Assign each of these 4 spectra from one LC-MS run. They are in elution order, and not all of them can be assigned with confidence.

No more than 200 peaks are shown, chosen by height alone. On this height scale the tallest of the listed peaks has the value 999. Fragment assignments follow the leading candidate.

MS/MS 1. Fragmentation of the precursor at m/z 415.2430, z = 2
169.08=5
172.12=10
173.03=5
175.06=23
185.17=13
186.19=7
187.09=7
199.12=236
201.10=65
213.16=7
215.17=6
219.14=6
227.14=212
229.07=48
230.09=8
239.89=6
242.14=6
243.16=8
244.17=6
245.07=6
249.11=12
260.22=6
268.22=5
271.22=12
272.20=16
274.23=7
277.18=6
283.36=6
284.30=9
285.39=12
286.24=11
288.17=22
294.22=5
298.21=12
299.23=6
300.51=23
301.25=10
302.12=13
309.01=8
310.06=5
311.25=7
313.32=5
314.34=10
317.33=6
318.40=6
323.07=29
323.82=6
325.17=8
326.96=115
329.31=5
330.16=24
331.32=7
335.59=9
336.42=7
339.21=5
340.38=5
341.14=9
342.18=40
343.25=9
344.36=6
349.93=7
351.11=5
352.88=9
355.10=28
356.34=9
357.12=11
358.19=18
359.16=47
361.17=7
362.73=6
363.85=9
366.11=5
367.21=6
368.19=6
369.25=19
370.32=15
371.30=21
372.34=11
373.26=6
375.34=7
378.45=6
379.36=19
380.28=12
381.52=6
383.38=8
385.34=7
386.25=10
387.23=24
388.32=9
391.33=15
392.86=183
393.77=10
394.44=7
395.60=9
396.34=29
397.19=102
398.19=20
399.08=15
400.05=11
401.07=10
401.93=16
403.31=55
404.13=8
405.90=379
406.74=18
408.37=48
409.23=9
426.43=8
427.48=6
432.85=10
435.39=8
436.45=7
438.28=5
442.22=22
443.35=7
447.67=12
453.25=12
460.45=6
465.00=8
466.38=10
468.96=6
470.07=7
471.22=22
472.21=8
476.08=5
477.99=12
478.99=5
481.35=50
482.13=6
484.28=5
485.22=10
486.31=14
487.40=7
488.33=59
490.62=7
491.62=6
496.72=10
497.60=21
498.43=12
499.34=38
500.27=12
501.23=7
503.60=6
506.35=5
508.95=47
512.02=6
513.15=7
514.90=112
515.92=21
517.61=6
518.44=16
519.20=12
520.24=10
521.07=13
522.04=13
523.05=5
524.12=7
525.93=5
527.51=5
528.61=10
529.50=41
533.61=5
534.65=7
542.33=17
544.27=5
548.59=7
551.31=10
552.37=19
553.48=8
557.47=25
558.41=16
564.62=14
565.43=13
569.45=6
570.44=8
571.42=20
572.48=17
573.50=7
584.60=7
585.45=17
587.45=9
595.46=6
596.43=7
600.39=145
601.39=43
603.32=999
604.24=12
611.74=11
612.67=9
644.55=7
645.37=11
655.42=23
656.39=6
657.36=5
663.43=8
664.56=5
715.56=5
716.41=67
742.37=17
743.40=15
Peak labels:
y1 +R	175.06
y2 +I	288.17
y3 +A	359.16
y4 +E	488.33
y5 +D	603.32
y6 +L	716.41
b2 +LL	227.14
b6	655.42
a2	199.12
parent-H2O^2	405.90
y5 M+1	604.24
b6 M+1	656.39
First choice: LLDEAIR, 99%
PTMs: none | Elemental formula: C36H64N10O12 | Monoisotopic mass: 828.4705 Da | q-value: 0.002

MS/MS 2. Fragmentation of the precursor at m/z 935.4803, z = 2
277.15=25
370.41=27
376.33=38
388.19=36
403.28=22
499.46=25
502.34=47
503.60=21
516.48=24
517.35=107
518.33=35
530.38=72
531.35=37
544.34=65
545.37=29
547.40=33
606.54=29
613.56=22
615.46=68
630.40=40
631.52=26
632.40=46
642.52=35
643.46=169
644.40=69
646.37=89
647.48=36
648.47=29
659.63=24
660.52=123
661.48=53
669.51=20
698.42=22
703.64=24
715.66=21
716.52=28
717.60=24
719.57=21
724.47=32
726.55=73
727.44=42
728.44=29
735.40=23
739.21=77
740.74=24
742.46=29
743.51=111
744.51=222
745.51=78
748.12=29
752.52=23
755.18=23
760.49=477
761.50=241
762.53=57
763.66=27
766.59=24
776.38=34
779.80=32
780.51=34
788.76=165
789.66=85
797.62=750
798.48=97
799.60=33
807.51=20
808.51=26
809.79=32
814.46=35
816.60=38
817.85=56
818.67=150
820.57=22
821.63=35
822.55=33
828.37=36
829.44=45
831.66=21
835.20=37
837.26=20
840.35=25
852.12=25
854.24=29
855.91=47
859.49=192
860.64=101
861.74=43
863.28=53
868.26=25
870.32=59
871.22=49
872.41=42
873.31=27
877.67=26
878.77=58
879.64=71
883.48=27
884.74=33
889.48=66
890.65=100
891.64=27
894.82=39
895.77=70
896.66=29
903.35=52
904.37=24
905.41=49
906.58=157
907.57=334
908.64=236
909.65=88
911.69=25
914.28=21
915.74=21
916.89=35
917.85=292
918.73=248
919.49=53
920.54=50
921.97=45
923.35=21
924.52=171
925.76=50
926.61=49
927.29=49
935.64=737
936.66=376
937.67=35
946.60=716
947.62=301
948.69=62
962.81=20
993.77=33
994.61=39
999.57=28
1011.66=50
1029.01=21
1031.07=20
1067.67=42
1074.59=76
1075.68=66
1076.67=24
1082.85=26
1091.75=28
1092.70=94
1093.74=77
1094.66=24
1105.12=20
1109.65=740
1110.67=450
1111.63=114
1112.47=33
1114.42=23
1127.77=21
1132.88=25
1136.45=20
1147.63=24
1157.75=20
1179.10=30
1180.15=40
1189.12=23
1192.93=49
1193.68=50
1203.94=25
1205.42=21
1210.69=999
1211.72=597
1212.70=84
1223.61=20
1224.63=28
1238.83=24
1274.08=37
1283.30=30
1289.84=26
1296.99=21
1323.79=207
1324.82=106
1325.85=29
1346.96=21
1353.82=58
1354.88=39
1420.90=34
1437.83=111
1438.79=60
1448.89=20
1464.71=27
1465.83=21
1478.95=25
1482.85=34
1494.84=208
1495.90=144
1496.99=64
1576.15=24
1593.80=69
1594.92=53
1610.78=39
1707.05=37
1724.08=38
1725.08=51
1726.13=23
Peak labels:
y4	517.35
y5 +E	646.37
y6 +N	760.49
y7 +V	859.49
y8 +S	946.60
y9 +Y	1109.65
y10 +T	1210.69
y11 +L	1323.79
y12 +N	1437.83
y13 +G	1494.84
y14^2 +V	797.62
b2 +LY	277.15
b3 +V	376.33
b5 +GN	547.40
b6 +L	660.52
b7 +T	761.50
b8 +Y	924.52
b9 +S	1011.66
b11 +VN	1224.63
b12 +E	1353.82
b13 +E	1482.85
b14 +Q	1610.78
y6-H2O	742.46
y10-NH3	1193.68
b5-NH3	530.38
b6-H2O	642.52
b6-NH3	643.46
b7-H2O	743.51
b7-NH3	744.51
b8-H2O	906.58
b8-NH3	907.57
b9-NH3	994.61
b10-H2O	1092.70
y4 M+1	518.33
b6-NH3 M+1	644.40
y5 M+1	647.48
b6 M+1	661.48
b7-NH3 M+1	745.51
b7 M+1	762.53
y7 M+1	860.64
b8-NH3 M+1	908.64
y8 M+1	947.62
y10 M+1	1211.72
y11 M+1	1324.82
b12 M+1	1354.88
y12 M+1	1438.79
y13 M+1	1495.90
First choice: LYVGNLTYSVNEEQLK, 99%
PTMs: none | Elemental formula: C84H132N20O28 | Monoisotopic mass: 1868.9520 Da | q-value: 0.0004

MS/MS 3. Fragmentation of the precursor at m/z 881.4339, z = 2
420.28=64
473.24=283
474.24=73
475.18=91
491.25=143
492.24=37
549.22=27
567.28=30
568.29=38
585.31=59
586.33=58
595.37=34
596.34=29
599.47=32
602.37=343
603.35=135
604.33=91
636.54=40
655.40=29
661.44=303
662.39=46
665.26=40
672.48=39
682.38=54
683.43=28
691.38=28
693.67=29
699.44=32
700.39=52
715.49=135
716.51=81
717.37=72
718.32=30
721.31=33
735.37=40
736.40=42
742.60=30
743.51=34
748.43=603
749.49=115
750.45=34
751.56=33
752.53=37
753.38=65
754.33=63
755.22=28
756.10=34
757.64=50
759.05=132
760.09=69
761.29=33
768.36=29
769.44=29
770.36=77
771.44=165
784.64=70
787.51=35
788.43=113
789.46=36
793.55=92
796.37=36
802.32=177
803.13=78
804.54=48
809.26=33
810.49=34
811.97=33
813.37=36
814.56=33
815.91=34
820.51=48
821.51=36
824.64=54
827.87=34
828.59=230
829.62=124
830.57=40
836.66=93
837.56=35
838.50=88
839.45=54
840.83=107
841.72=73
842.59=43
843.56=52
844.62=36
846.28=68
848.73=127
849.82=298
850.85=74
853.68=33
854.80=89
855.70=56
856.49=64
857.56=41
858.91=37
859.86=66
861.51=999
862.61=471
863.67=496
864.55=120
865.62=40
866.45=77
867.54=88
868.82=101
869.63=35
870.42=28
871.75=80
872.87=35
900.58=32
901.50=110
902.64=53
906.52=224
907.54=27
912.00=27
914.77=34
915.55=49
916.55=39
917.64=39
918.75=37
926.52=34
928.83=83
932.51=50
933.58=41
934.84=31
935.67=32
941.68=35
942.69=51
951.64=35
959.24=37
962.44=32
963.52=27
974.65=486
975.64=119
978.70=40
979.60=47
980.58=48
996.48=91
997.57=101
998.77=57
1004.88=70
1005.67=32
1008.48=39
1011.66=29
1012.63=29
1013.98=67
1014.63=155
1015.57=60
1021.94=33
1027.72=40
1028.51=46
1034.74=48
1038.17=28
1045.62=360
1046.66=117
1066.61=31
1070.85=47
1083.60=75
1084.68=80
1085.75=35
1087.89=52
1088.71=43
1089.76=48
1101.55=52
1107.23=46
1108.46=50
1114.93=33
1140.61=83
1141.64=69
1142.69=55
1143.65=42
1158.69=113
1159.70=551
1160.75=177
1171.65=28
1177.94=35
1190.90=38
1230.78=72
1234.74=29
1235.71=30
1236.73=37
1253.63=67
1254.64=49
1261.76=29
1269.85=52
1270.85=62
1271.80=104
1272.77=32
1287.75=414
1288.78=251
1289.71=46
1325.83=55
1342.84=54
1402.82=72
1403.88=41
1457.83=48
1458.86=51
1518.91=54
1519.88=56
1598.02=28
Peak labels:
y4	420.28
y5 +A	491.25
y7 +GL	661.44
y8 +S	748.43
y9 +L	861.51
y10 +I	974.65
y11 +A	1045.62
y12 +N	1159.70
y13 +A	1230.78
y14 +G	1287.75
y15 +D	1402.82
y16^2 +N	759.05
b5	475.18
b9	788.43
b10 +I	901.50
b11 +L	1014.63
b12 +S	1101.55
b13 +G	1158.69
b14 +L	1271.80
b16 +AD	1457.83
y5-H2O	473.24
y9-H2O	843.56
b7-H2O	585.31
b8-NH3	700.39
b9-H2O	770.36
b9-NH3	771.44
b11-H2O	996.48
b11-NH3	997.57
b12-H2O	1083.60
b13-H2O	1140.61
b14-H2O	1253.63
y5 M+1	492.24
y7 M+1	662.39
y8 M+1	749.49
b9 M+1	789.46
y9-H2O M+1	844.62
y9 M+1	862.61
b10 M+1	902.64
y10 M+1	975.64
b11 M+1	1015.57
y11 M+1	1046.66
y12 M+1	1160.75
b14 M+1	1272.77
y14 M+1	1288.78
y15 M+1	1403.88
b16 M+1	1458.86
First choice: ASSNDGANAILSGLADSAK, 99%
PTMs: none | Elemental formula: C71H120N22O30 | Monoisotopic mass: 1760.8541 Da | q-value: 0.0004

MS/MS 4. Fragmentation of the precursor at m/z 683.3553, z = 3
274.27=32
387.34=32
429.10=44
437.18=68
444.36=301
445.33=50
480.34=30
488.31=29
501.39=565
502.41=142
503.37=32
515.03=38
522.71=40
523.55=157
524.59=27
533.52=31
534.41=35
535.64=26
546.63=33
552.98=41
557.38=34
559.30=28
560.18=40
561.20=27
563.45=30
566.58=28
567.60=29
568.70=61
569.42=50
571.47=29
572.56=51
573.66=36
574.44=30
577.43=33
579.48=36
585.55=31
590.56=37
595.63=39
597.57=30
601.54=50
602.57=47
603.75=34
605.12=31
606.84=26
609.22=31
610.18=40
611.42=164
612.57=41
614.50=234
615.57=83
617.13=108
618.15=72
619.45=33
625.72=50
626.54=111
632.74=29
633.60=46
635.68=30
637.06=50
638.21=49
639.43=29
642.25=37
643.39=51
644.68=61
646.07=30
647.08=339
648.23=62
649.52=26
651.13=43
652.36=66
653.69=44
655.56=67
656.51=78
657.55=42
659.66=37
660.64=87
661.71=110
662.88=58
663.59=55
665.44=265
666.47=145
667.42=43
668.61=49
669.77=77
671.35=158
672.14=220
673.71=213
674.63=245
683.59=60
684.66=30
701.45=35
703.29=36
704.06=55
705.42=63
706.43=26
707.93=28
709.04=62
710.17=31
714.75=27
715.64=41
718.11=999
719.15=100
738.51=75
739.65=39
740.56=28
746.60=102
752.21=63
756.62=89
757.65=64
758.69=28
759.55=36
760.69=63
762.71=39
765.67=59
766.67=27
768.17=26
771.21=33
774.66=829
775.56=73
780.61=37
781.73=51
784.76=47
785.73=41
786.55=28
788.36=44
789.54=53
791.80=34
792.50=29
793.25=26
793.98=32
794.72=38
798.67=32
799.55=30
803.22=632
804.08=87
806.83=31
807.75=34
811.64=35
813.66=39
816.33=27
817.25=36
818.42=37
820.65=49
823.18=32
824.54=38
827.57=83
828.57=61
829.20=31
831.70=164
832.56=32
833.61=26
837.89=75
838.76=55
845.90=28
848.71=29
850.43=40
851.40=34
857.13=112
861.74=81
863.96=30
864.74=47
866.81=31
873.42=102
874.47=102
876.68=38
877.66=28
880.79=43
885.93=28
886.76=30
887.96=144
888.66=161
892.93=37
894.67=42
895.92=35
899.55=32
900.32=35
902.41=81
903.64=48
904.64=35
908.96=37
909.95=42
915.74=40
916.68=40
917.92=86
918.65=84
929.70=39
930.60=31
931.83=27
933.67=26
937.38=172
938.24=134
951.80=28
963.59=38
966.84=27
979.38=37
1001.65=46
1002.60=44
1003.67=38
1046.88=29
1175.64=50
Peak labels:
y2 +VR	274.27
y3 +L	387.34
y4 +G	444.36
y5 +G	501.39
y6 +I	614.50
y8 +AA	756.62
y9 +A	827.57
y13^2	665.44
b11^2	611.42
b12^2 +A	647.08
b14^2 +AA	718.11
b15^2 +I	774.66
b16^2 +G	803.22
b17^2 +G	831.70
b18^2 +L	887.96
b19^2 +V	937.38
y4 M+1	445.33
y5 M+1	502.41
y6 M+1	615.57
First choice: M(+15.99)AGVSKEEMLEAAAIGGLVR, 75%; alternatively MAGVSKEEM(+15.99)LEAAAIGGLVR, 20%

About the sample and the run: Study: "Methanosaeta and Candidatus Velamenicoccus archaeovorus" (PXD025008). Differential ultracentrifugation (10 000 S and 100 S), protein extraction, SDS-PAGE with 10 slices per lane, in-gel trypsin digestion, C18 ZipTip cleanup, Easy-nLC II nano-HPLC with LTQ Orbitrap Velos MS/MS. Conditions of this sample: run type: fraction series; organism: Methanosaeta and Candidatus Velamenicoccus archaeovorus (enrichment culture); material: cells; medium: methanogenic medium with limonene as carbon source; fraction: gel slice 10. Protease used: trypsin. MS2 spectra: CID, acquired on LTQ Orbitrap Velos. Fragment masses are of low resolution, good to about 0.5 m/z.